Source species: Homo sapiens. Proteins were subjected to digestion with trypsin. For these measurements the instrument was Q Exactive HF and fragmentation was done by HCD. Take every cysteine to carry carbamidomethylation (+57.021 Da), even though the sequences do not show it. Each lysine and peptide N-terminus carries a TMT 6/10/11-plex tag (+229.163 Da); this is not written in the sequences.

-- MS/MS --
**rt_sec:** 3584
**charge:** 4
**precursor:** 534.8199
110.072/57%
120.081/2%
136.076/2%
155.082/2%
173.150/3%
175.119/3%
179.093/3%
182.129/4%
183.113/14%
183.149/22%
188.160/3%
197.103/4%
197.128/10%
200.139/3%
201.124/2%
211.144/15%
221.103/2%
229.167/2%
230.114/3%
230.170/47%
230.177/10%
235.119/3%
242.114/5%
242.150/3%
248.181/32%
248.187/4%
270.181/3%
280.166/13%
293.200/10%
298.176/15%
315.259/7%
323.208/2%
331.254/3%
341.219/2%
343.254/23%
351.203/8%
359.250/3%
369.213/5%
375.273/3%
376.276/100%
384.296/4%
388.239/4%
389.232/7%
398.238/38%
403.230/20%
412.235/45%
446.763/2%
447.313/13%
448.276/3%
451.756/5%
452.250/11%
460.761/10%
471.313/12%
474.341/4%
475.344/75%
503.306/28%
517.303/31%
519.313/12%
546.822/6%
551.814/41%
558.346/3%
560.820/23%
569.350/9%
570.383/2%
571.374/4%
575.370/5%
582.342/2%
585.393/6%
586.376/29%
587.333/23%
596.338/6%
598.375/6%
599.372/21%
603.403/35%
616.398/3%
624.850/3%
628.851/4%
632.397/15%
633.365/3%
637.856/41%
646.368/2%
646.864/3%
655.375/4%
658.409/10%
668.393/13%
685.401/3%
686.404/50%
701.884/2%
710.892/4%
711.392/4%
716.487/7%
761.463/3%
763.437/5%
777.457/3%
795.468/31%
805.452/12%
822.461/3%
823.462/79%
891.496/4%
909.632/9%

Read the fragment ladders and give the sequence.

The precursor has m/z 534.8199 and charge 4+, which gives a neutral mass of 2135.250 Da.

Reading from the C-terminal end, the y series starts at water plus a proton (19.018):
y1 376.276: +357.258 = K(+229.16)
y2 475.344: +99.068 = V
y3 603.403: +128.059 = Q
y4 716.487: +113.084 = L/I
MH+ - last y ion: 1419.77 = a gap, left open

Take a proton (1.007) as the start and read the b series from the N-terminus:
b1 343.254: +342.247 = L/I with the terminal +229.16
b2 471.313: +128.059 = Q
b3 599.372: +128.059 = Q
b4 686.404: +87.032 = S
b5 823.462: +137.058 = H

b 823.462 plus y 716.487 differs from the neutral mass plus two protons by 597.32 = a gap, left open

Putting the steps together: LQQSH{597.32}LQVK. This is not a full sequence. Mass does not tell L from I, so L stands for either.

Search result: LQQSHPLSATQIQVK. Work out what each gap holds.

The gap of 597.32 is PLSATQ, calculated 597.312.
The whole peptide comes to 2135.247 Da, against 2135.250 measured.

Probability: 99%
Interpreted peaks: 110.07 -> imm(H), 183.11 -> internal LS-H2O, 183.15 -> internal PL-CO, 201.12 -> internal LS, 211.14 -> internal PL, 230.11 -> internal TQ, 230.17 -> cleaved tag, 235.12 -> internal HP, 242.15 -> internal QI, 280.17 -> internal PLS-H2O, 298.18 -> internal PLS, 315.26 -> a1, 341.22 -> internal IQV, 343.25 -> b1, 359.25 -> y1-NH3, 369.21 -> internal PLSA, 376.28 -> y1, 403.23 -> b5-H2O++, 412.24 -> b5++, 451.76 -> b6-H2O++, 452.25 -> b6-NH3++, 460.76 -> b6++, 471.31 -> b2, 475.34 -> y2, 517.30 -> b7++, 551.81 -> b8-H2O++, 560.82 -> b8++, 571.37 -> a3, 582.34 -> b3-NH3, 585.39 -> y3-H2O, 586.38 -> y3-NH3, 587.33 -> b9-H2O++, 596.34 -> b9++, 599.37 -> b3, 603.40 -> y3, 637.86 -> b10-H2O++, 646.86 -> b10++, 658.41 -> a4, 668.39 -> b4-H2O, 686.40 -> b4, 701.88 -> b11-H2O++, 710.89 -> b11++, 711.39 -> b11++ M+1, 716.49 -> y4, 795.47 -> a5, 805.45 -> b5-H2O, 822.46 -> b13-H2O++, 823.46 -> b5